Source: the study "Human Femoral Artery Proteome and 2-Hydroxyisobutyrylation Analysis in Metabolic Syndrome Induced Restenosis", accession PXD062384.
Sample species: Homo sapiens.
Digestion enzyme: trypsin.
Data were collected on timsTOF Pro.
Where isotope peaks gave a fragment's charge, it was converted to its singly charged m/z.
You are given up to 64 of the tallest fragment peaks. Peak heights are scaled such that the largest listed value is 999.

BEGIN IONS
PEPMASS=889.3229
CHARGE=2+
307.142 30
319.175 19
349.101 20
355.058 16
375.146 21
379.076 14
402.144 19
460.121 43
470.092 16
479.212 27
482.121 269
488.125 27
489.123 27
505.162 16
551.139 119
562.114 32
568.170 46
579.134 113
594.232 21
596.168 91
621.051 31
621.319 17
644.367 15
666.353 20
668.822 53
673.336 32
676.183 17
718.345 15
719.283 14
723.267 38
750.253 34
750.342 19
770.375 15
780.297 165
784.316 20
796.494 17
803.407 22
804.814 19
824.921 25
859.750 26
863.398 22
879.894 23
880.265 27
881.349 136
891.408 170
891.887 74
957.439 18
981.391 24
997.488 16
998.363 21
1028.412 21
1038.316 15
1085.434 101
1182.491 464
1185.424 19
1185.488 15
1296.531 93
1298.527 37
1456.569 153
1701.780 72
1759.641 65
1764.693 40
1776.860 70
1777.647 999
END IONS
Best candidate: C(+119.00)VC(+57.02)NPGFTGEDC(+57.02)GSR, 0.85; else none of these, 0.15
Chemical formula: C67H104N22O27S4
Monoisotopic mass: 1776.6324 Da
Intensity explained: 65%
Backbone bonds with an ion: 11 of 14
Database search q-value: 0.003
From protein: Tenascin-X (TNXB, P22105)
Residues: 512-526
Stretches of unproven order: C1-V2, G13-R15
Fragment assignments: 319.175 y3, 479.212 y4, 482.121 b3, 568.170 a4, 579.134 b4-NH3, 594.232 y5, 596.168 b4, 676.183 b5-NH3, 723.267 y6, 780.297 y7, 881.349 y8, 998.363 b8, 1028.412 y9, 1085.434 y10, 1182.491 y11, 1296.531 y12, 1456.569 y13, 1777.647 parent